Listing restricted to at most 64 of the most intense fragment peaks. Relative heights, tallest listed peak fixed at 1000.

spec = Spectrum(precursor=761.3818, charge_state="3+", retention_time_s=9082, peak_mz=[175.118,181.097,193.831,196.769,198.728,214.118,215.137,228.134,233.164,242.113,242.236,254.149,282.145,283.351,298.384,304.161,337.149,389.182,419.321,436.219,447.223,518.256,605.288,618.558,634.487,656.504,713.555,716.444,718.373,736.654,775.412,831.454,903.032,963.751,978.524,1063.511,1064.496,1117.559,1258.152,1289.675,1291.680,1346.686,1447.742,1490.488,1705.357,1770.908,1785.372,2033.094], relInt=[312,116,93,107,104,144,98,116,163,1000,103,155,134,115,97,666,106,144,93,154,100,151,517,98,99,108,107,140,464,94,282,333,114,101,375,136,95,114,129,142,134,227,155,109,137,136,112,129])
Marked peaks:
| m/z | ion |
|---|---|
| 175.118 | y1 +R |
| 304.161 | y2 +E |
| 518.256 | y4 +VD |
| 605.288 | y5 +S |
| 718.373 | y6 +I |
| 831.454 | y7 +L |
| 978.524 | y8 +F |
| 1289.675 | y11 +PDV |
| 1346.686 | y12 +G |
| 1447.742 | y13 +T |
| 242.113 | b2 +[+42.0106]-AQ |
| 389.182 | b3 +F |
| 214.118 | a2 |
| 447.223 | internal-FPTT |
ID: [+42.0106]-AQFPTTFTGPDVFLISVDER
Estimated probability: 99%
Next best: none close
Chemical formula: C105H156N24O33
Theoretical neutral mass: 2281.1267 Da
Explained intensity: 53%
Cleavages seen: 12 of 19
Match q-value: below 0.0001
Protein match: Intersectin-1 (itsn1, A0A8C4GZX9)
Precursor neutral mass: 2281.124 Da
Order not fixed by the main ion series: A1-Q2, P4-F7, P10-V12, V17-D18

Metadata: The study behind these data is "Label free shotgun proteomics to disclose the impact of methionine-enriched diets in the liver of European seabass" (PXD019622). The sample was sourced from Dicentrarchus labrax. Experimental condition: material: liver; time: 85 days of feeding. Enzyme: trypsin. Instrument | Q Exactive.